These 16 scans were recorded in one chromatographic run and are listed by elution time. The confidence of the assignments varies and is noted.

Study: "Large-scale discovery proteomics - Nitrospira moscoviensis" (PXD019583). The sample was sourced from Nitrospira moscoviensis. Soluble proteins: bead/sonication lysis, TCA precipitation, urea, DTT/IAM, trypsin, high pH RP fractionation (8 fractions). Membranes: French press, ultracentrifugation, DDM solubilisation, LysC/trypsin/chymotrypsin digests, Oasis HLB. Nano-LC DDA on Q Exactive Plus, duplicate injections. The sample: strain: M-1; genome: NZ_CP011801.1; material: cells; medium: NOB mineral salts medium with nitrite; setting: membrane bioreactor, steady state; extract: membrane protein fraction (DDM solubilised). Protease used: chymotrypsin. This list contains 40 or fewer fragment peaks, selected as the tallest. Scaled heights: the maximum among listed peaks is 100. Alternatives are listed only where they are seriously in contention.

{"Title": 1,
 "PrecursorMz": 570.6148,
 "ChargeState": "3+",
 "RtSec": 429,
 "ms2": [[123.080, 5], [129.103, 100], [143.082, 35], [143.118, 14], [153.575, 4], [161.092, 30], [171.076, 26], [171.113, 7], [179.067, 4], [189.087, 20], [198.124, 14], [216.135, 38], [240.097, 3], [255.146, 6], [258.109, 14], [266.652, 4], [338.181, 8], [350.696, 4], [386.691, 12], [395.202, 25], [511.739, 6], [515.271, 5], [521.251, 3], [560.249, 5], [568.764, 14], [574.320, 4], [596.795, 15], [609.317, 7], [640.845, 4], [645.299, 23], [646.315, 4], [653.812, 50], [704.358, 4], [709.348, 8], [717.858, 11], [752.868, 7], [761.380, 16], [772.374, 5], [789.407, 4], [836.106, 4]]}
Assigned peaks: y11 2+ 653.812 | SK internal 216.135 | a2 161.092 | b2-H2O 171.076 | y6 2+ 395.202 | y11-NH3 2+ 645.299 | b2 189.087 | y13 2+ 761.380 | b3-H2O 258.109 | y9 2+ 568.764 | GI-CO internal 143.118 | SK-H2O internal 198.124 | y6-NH3 2+ 386.691 | y12 2+ 717.858 | y12-NH3 2+ 709.348 | y13-NH3 2+ 752.868 | GI internal 171.113 | y6-NH3 772.374 | y4-NH3 515.271 | y9-NH3 2+ 560.249 | b6 574.320 | y4 2+ 266.652
ID: STSKGIMTDQESRRN [strong, 90%]
Modified residues: none; Error: +3.7 ppm; From protein: Small ribosomal subunit protein uS8 (rpsH, A0A0K2G9M0)

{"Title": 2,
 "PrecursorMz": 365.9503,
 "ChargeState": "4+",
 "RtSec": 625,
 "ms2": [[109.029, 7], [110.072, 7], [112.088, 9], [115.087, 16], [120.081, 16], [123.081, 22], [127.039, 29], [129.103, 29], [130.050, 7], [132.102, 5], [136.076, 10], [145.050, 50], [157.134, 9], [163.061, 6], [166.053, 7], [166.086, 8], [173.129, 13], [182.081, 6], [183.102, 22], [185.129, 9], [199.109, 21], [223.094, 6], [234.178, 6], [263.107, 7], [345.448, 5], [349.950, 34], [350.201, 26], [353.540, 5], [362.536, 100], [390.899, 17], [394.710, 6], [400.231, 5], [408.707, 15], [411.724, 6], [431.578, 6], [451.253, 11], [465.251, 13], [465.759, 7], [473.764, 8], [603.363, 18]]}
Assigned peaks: b10 3+ 362.536 | p-CH4SO 4+ 349.950 | p-CH4SO 4+ M+1 350.201 | y2-CH4SO 199.109 | b8 2+ 408.707 | b9 2+ 465.251 | imm(R-NH3) 112.088 | y2 263.107 | y1 166.053 | b11 3+ 400.231
ID: SSRNRSAGIRIPM(ox) [strong, 90%]
Modified residues: oxidation on M13; Error: +2.9 ppm; From protein: Glutamine synthetase (glnA, A0A0K2G9R8)

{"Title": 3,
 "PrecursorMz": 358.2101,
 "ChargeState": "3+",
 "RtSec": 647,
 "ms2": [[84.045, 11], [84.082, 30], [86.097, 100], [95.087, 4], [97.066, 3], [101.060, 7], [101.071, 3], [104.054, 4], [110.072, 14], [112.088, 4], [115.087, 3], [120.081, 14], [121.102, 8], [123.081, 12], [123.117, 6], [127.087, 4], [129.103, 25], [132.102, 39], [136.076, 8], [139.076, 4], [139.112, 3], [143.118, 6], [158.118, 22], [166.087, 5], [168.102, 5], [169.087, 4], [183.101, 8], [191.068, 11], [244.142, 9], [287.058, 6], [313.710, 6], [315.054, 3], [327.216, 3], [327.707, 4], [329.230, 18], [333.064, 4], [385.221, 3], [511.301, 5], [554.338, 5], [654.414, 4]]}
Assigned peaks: imm(L/I) 86.097 | y1 132.102 | imm(K-NH3) 84.082 | b7 654.414 | imm(R-NH3) 112.088 | b7 2+ 327.707 | a2 101.071 | b8 2+ 385.221
ID: GARKGLADTAL [weak, 50%] or none of these [weak, 50%]

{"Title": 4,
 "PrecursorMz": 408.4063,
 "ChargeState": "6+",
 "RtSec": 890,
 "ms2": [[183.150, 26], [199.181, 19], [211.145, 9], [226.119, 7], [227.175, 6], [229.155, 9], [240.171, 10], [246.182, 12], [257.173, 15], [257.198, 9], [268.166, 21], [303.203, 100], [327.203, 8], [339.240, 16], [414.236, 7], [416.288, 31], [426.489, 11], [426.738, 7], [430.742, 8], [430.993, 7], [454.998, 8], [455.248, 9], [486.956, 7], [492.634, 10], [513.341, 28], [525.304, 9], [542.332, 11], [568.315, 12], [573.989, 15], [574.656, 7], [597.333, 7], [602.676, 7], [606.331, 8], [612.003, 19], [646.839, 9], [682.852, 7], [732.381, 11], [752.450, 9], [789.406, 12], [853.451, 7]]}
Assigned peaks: y3 303.203 | y4 416.288 | y5 513.341 | PI-CO internal 183.150 | PIG internal 268.166 | b16 3+ 612.003 | b3-NH3 339.240 | y5 2+ 257.173 | b15 3+ 573.989 | y2 246.182 | b5 542.332 | b2-NH3 240.171 | b2 257.198 | b5-NH3 525.304 | b13 2+ 752.450 | PI internal 211.145 | y2-NH3 229.155 | b6-NH3 2+ 327.203 | KVAD internal 414.236
ID: KKVADKQIRIEGHTDNVPIGVK [strong, 90%]
Modified residues: none; Error: +3.2 ppm; From protein: OmpA-like domain-containing protein (NITMOv2_2507, A0A0K2GD97)

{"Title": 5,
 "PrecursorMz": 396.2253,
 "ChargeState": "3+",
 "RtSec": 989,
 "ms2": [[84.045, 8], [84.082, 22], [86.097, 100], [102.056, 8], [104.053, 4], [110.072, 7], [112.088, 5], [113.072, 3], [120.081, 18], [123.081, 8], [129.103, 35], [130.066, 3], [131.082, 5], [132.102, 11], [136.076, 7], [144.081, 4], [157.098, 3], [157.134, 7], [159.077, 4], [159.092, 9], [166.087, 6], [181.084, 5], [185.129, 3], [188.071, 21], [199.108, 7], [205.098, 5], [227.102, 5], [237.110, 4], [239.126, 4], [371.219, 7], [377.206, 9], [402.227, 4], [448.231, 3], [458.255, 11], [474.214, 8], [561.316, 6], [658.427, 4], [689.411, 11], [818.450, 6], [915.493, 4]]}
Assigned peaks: imm(L/I) 86.097 | imm(K-NH3) 84.082 | y5 689.411 | y7 2+ 458.255 | imm(W) 159.092 | imm(E-H2O) 84.045 | imm(E) 102.056 | a2 157.134 | PE-CO internal 199.108 | y6 818.450 | y4 561.316 | AS-CO internal 131.082 | y1 205.098 | PE internal 227.102 | imm(R-NH3) 112.088 | AS internal 159.077 | b2 185.129 | y3 448.231
ID: IASPEKIRSW [very strong, 99%]
Modified residues: none; Error: +2.9 ppm; From protein: DNA-directed RNA polymerase subunit beta' (rpoC, A0A0K2G9J9)

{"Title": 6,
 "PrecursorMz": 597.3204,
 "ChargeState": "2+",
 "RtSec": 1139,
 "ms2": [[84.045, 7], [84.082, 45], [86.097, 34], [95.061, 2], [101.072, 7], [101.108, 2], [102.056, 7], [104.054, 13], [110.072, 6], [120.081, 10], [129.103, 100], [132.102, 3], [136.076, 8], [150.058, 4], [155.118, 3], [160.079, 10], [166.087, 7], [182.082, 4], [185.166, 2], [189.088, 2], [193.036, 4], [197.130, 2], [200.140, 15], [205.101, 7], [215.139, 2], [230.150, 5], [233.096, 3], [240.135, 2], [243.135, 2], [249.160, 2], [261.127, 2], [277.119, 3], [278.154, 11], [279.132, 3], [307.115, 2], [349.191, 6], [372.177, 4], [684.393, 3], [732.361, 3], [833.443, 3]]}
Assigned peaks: imm(K-NH3) 84.082 | imm(L/I) 86.097 | imm(M) 104.054 | y2 278.154 | imm(E) 102.056 | imm(E-H2O) 84.045 | a2 205.101 | y3 349.191 | EEL internal 372.177 | y1 150.058 | b6 732.361 | b2 233.096 | y7 833.443 | y2-NH3 261.127 | imm(K) 101.108
ID: MTKEELIAKM [strong, 90%]
Modified residues: none; Error: +5.6 ppm; From protein: HU, DNA-binding transcriptional regulator, beta subunit (hupB, A0A0K2G735)

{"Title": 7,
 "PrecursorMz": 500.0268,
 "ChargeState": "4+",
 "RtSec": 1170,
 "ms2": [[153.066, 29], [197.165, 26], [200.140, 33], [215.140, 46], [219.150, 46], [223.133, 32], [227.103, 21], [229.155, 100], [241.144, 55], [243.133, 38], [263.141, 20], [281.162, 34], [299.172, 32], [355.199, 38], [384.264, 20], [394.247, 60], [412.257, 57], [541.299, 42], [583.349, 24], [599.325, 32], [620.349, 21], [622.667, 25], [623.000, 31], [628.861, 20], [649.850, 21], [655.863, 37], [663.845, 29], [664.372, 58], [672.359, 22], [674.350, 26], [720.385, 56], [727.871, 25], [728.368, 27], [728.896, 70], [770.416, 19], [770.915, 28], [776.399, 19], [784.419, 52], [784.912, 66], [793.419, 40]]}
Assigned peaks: y12 2+ 728.896 | y13-NH3 2+ 784.912 | b4-H2O 394.247 | y11 2+ 664.372 | b4 412.257 | y12-NH3 2+ 720.385 | y13-H2O 2+ 784.419 | b5 541.299 | y13 2+ 793.419 | y2-NH3 243.133 | y11-NH3 2+ 655.863 | b3-H2O 281.162 | AK internal 200.140 | b3 299.172 | b16 3+ M+1 623.000 | b2-H2O 153.066 | y5 674.350 | b16 3+ 622.667 | y10-NH3 2+ 620.349 | a4 384.264 | y10 2+ 628.861
ID: (fo)-AAKLEEAARVKQEREQL [very weak, 35%] or none of these [moderate, 65%]

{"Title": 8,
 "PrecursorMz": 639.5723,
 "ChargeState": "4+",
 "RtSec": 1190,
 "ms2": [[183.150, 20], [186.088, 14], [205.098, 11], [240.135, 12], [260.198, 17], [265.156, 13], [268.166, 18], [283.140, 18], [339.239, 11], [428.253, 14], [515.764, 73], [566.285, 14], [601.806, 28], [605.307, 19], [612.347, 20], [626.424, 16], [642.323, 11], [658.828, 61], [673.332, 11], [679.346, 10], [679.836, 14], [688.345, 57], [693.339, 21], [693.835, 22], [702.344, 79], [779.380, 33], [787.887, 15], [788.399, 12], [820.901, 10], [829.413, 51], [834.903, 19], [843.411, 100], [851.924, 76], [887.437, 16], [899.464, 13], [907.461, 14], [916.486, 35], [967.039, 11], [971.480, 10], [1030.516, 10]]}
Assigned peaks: b16 2+ 843.411 | b13 2+ 702.344 | b9 2+ 515.764 | b12 2+ 658.828 | b15 2+ 779.380 | b11 2+ 601.806 | b13-NH3 2+ 693.835 | b13-H2O 2+ 693.339 | b17 3+ 605.307 | b16-NH3 2+ 834.903 | PGQ internal 283.140 | b17 2+ 907.461 | AN internal 186.088 | b10 2+ 566.285 | y2 265.156 | FG internal 205.098 | b9 1030.516 | b18 2+ 971.480
ID: RFVGARNNDTANSPGQKQGSFGVF selected as M+1 [strong, 90%]
Modified residues: none; From protein: Putative Vitamin B12 transporter BtuB (NITMOv2_1830, A0A0K2GBC1)

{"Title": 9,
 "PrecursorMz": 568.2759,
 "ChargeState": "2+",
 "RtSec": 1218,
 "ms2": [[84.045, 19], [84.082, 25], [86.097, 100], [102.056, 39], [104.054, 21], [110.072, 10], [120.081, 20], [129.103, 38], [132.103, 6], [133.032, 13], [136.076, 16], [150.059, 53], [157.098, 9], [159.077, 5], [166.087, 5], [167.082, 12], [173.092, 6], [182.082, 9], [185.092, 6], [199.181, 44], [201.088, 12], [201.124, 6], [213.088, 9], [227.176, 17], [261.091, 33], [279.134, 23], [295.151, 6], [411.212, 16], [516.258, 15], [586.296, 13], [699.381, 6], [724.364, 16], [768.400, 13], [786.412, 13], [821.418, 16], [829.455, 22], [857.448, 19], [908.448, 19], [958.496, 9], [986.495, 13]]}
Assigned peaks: imm(L/I) 86.097 | y1 150.059 | imm(E) 102.056 | y2-H2O 261.091 | a9 829.455 | imm(M) 104.054 | b9 857.448 | imm(E-H2O) 84.045 | b6 586.296 | b10 986.495 | b8-H2O 768.400 | b8 786.412 | a10 958.496 | b7 699.381
ID: SGLRGDLSAEM [very strong, 99%]
Modified residues: none; Error: +2.9 ppm; From protein: Putative Outer membrane protein, OmpA/MotB family (NITMOv2_0198, A0A0K2G6R5)

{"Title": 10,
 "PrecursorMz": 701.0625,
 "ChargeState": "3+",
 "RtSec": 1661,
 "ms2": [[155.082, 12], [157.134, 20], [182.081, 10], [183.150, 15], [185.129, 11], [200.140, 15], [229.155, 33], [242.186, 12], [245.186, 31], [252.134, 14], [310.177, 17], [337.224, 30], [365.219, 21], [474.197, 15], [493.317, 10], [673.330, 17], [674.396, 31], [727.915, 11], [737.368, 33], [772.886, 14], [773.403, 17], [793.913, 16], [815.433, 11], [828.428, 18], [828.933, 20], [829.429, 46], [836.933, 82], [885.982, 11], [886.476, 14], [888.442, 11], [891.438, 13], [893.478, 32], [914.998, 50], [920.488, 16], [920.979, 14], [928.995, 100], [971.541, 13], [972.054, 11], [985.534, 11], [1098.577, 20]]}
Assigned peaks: b17 2+ 928.995 | b15 2+ 836.933 | b8 829.429 | b16 2+ 893.478 | y2 245.186 | b15-NH3 2+ M+1 828.933 | IA-CO internal 157.134 | b15-NH3 2+ 828.428 | b7 673.330 | b17-NH3 2+ 920.488 | PGFGD internal 474.197 | b2 200.140 | PG internal 155.082 | IA internal 185.129 | b9 985.534
ID: KAPGFGDRRKAMLEDIAIL [strong, 90%]
Modified residues: none; Error: +6.8 ppm; From protein: Chaperonin GroEL (groEL, A0A0K2G9S5)

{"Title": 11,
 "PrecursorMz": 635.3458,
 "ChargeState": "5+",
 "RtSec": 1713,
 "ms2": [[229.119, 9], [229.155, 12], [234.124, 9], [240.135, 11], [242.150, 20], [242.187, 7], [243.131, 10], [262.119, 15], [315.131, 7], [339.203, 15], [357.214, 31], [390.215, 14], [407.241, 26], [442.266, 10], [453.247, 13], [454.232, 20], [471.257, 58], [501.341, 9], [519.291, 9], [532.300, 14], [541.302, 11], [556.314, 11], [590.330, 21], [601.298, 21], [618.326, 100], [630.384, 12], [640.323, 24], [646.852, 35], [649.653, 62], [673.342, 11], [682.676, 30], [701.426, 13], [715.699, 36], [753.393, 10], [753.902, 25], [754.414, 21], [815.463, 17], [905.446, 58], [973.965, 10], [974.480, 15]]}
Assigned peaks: b17 3+ 649.653 | b16 2+ 905.446 | b19 3+ 715.699 | b11 2+ 646.852 | b18 3+ 682.676 | b13 2+ 753.902 | y2-H2O 242.150 | y7 815.463 | b9-H2O 2+ 532.300 | y6 701.426 | y5 630.384 | b9 2+ 541.302 | y2-NH3 243.131 | b20 3+ 753.393 | AEKI internal 442.266 | y4 501.341 | KI internal 242.187 | NAE internal 315.131
ID: RGKHRPTFTPNVDMGDHVVIVNAEKIQL selected as M+1 [strong, 90%]
Modified residues: none; From protein: Large ribosomal subunit protein uL13 (rplM, A0A0K2GC42)

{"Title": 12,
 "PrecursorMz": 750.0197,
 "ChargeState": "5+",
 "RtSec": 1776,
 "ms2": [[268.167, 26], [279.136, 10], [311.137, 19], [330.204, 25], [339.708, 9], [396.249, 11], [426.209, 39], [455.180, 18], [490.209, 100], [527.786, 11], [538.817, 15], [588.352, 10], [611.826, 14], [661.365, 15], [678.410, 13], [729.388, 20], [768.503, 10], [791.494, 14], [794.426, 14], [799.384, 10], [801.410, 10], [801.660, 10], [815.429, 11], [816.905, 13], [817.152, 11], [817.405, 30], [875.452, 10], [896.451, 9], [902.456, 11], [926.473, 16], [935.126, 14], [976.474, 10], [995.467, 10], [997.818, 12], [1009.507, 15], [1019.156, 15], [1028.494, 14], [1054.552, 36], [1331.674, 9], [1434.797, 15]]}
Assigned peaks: b10 1054.552 | y3 330.204 | b7 729.388 | b14 1434.797 | b13 2+ 661.365 | b12 2+ 611.826 | b10 2+ 527.786
ID: KSGQAKEPVEPAVLPKLPKSVEEAM(ox)KADEVIVTPL selected as M+2 [weak, 60%] or none of these [weak, 40%]

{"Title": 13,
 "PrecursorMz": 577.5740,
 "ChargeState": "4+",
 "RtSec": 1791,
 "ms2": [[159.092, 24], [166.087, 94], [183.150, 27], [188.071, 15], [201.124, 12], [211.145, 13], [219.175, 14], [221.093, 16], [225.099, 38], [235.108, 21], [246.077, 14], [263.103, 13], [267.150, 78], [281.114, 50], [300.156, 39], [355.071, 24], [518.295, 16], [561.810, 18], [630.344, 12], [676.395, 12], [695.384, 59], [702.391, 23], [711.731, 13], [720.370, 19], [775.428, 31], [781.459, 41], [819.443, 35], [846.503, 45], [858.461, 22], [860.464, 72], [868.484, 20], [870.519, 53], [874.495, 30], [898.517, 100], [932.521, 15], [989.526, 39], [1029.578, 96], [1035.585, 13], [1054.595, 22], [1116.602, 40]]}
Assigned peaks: y9 1029.578 | y10 1116.602 | y17-NH3 2+ 989.526 | y7 819.443 | b10 1054.595 | y6 720.370 | y8 932.521
ID: GVGVERIFPVHSPIVTRVDVM [strong, 90%]
Modified residues: none; Error: +4.3 ppm; From protein: Large ribosomal subunit protein bL19 (rplS, A0A0K2GG95)

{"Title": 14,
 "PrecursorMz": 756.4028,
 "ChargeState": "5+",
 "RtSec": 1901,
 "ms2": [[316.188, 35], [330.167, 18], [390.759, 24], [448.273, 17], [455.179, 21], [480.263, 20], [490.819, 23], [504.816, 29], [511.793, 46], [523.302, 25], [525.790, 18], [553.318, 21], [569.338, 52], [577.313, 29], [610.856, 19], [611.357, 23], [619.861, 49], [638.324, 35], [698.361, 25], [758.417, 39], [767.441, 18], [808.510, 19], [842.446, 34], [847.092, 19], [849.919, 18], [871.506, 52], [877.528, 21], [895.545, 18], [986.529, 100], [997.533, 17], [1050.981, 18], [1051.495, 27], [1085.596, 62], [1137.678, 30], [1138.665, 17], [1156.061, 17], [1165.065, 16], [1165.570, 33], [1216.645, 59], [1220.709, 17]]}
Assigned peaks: b10 2+ 569.338 | b11 2+ 619.861 | y3 316.188 | y21 2+ M+1 1165.570 | b10 1137.678 | b9 2+ 504.816 | b11-H2O 2+ M+1 611.357 | b8-H2O 877.528 | b11-H2O 2+ 610.856 | b7 808.510 | y23 3+ 847.092 | b8 895.545 | SLE internal 330.167 | b8 2+ 448.273 | y21-H2O 2+ 1156.061 | b11-H2O 1220.709 | y21 2+ 1165.065
ID: KIAREPISLETPIGEEEDSHLGDFIEDKKAISPL selected as M+1 [weak, 60%] or none of these [weak, 40%]

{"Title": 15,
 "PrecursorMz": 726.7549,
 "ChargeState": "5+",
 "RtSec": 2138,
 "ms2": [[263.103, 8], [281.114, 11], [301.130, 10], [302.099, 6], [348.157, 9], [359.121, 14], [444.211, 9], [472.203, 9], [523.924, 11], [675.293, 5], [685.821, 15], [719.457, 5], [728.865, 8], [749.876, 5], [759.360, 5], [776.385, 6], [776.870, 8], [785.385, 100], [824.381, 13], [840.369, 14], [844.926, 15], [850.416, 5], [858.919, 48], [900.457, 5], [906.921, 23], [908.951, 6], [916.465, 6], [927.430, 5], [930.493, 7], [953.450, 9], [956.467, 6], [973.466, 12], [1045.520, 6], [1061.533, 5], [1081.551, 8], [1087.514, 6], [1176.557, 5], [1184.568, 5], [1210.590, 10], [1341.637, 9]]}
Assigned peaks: b15 2+ 785.385 | b16 2+ 858.919 | y16 2+ 906.921 | y7 840.369 | GADD internal 359.121 | b15 3+ 523.924 | y2 281.114 | y10 1210.590 | GGW internal 301.130 | y11 1341.637 | GEKE internal 444.211 | y8 953.450 | b15-NH3 2+ 776.870 | y2-H2O 263.103 | y9 1081.551 | b15-H2O 2+ 776.385 | ADD internal 302.099 | y17 2+ 956.467 | b21 2+ 1087.514 | b8 900.457 | b16-NH3 2+ 850.416
ID: AKGEKEQEARQAGADFVGADDLMEKIKGGWMDF selected as M+2 [strong, 90%]
Modified residues: none; From protein: Large ribosomal subunit protein uL1 (rplA, A0A0K2G9K8)

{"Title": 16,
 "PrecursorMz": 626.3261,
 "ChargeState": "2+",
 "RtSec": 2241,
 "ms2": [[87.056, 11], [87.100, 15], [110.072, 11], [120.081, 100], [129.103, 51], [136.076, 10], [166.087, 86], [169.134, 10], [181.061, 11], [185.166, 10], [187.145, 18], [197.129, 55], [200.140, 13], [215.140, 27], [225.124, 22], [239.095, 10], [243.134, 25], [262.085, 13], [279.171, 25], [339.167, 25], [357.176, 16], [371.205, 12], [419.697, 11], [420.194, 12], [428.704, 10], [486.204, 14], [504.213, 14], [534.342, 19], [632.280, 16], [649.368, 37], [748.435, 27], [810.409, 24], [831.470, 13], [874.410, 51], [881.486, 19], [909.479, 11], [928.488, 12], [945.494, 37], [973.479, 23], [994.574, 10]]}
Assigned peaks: imm(F) 120.081 | y1 166.087 | b7 874.410 | y5 649.368 | a2 215.140 | y6 748.435 | b3-H2O 339.167 | y2 279.171 | b2 243.134 | b7-CH4SO 810.409 | b8 973.479 | b2-H2O 225.124 | y4 534.342 | b3 357.176 | b4 504.213 | b4-H2O 486.204 | NM(ox) internal 262.085 | y7-CH4SO 831.470 | VDR internal 371.205 | b8-CH4SO 909.479 | imm(N) 87.056 | b7-H2O 2+ 428.704
ID: (fo)-TINM(ox)VDRVLF [strong, 90%]
Modified residues: formylation on the N-terminus and oxidation on M4; Error: +3.8 ppm